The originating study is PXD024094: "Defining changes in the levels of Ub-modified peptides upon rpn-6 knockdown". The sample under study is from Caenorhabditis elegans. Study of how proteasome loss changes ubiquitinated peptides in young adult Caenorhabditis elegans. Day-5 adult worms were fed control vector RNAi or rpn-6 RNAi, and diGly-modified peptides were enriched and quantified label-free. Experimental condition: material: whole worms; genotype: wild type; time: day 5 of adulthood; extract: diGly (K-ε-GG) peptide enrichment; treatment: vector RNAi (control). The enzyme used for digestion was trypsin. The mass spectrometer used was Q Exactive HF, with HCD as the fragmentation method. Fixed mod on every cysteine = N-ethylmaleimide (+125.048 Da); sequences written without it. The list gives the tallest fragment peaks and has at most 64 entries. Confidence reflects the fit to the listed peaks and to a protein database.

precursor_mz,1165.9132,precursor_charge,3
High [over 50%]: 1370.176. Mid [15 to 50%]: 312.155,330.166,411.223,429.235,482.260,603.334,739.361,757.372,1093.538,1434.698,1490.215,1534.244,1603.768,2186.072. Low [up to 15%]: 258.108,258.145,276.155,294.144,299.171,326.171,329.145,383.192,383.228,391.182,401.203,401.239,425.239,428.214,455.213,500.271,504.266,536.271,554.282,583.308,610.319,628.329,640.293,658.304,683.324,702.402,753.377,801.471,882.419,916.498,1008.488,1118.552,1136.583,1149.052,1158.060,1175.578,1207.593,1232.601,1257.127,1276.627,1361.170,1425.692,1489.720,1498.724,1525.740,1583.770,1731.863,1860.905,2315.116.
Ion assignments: 276.155 -> y2; 391.182 -> y3; 504.266 -> y4; 603.334 -> y5; 702.402 -> y6; 801.471 -> y7; 401.239 -> y7^2; 916.498 -> y8; 1118.552 -> y10; 1175.578 -> y11; 1276.627 -> y12; 1603.768 -> y15; 1731.863 -> y16; 1860.905 -> y17; 2186.072 -> y20; 1093.538 -> y20^2; 2315.116 -> y21; 1158.060 -> y21^2; 1207.593 -> y22^2; 1257.127 -> y23^2; 1370.176 -> y25^2; 1434.698 -> y26^2; 1498.724 -> y27^2; 1534.244 -> y28^2; 1583.770 -> y29^2; 330.166 -> b3; 429.235 -> b4; 500.271 -> b5; 628.329 -> b6; 757.372 -> b7; 258.145 -> y2-H2O; 1149.052 -> y21-H2O^2; 1361.170 -> y25-H2O^2; 1425.692 -> y26-H2O^2; 1490.215 -> y27-NH3^2; 1525.740 -> y28-NH3^2; 312.155 -> b3-H2O; 411.223 -> b4-H2O; 482.260 -> b5-H2O; 610.319 -> b6-H2O; 739.361 -> b7-H2O; 258.108 -> QE internal; 299.171 -> VAQ internal; 326.171 -> PEV internal; 329.145 -> AQE internal; 425.239 -> PEVV internal; 428.214 -> VAQE internal; 455.213 -> EPEV internal; 554.282 -> PEVVE internal; 583.308 -> PVEEK internal
Top candidate: ETVVAQEPEVVEPVEEKPTETGSDDVVVIDEK
Match confidence: high, 99%
Cleavages seen: 22 of 31
Source protein: Uncharacterized protein T28D9.1 (T28D9.1, Q10020)
Protein positions: 6-37
Species: Caenorhabditis elegans
Observed mass: 3494.718 Da